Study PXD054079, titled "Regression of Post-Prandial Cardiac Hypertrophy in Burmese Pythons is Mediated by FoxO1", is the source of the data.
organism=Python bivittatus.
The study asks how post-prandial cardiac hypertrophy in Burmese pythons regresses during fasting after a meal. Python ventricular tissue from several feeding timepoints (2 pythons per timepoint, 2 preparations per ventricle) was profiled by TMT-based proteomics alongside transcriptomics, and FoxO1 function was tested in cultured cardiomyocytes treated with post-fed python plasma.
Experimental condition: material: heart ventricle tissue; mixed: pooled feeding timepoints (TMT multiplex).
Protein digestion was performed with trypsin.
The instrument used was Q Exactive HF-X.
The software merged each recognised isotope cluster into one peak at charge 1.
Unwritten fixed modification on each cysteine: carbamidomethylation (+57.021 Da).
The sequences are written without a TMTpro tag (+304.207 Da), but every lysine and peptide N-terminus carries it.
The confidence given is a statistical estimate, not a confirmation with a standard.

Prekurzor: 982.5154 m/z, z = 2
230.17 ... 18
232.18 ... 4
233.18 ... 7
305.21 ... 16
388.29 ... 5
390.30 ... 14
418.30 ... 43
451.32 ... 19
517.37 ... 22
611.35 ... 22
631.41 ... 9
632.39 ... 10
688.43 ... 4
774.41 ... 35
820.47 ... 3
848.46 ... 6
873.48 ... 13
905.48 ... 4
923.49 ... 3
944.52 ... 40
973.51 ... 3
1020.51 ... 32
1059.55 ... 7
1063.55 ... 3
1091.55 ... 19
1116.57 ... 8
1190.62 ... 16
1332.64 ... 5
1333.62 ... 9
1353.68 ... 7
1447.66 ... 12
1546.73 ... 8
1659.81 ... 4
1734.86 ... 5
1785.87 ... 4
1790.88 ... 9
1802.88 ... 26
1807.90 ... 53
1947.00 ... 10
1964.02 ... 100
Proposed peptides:
  LVNGCGN[Deamidated]AVYCK - 99%
Calculated monoisotopic mass: 1963.0152 Da; Precursor error: +0.5 ppm; Matched intensity: 74%; Taxon: Python bivittatus; Order taken from the database: none
Peak labels: 451.32 y1, 611.35 y2, 774.41 y3, 873.48 y4, 944.52 y5, 1059.55 y6, 1116.57 y7, 1333.62 y9, 1447.66 y10, 1546.73 y11, 418.30 b1, 517.37 b2, 631.41 b3, 688.43 b4, 848.46 b5, 905.48 b6, 1020.51 b7, 1091.55 b8, 1190.62 b9, 1353.68 b10, 390.30 a1, 820.47 a5, 1063.55 a8, 973.51 precursor-H2O++, 1964.02 precursor, 305.21 cleaved tag